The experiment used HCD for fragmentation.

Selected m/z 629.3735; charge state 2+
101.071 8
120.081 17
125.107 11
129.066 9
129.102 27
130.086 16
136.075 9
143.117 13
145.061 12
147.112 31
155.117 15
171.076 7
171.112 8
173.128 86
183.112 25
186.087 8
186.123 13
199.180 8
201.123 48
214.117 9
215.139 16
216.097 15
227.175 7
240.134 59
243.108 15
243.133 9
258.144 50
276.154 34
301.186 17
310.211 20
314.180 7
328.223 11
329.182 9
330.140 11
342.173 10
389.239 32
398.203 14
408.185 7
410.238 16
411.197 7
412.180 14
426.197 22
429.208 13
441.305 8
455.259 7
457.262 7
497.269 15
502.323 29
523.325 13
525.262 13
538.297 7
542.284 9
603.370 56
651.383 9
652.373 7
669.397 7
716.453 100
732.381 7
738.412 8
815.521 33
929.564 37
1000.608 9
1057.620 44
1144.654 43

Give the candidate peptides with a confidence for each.
LSGANVLTLIEK
Confidence: confident

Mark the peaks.
101.071 int(GA-28), 129.066 int(GA), 129.102 y(1)-18, 130.086 y(1)-17, 145.061 int(SG), 147.112 y(1), 173.128 a(2), 183.112 b(2)-18, 186.087 int(AN), 186.123 int(NV-28), 199.180 int(LI-28), 201.123 b(2), 214.117 int(NV), 215.139 int(LT), 216.097 int(SGA), 227.175 int(LI), 240.134 b(3)-18, 243.108 int(GAN), 243.133 int(IE), 258.144 b(3), 276.154 y(2), 301.186 a(4), 310.211 int(LTL-18), 328.223 int(LTL), 329.182 b(4), 330.140 int(SGAN), 342.173 int(GANV), 389.239 y(3), 426.197 b(5)-17, 441.305 int(LTLI), 457.262 int(TLIE), 502.323 y(4), 525.262 b(6)-17, 603.370 y(5), 716.453 y(6), 738.412 b(8)-18, 815.521 y(7), 929.564 y(8), 1000.608 y(9), 1057.620 y(10), 1144.654 y(11)

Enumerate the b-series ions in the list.
b2, b3 and b4.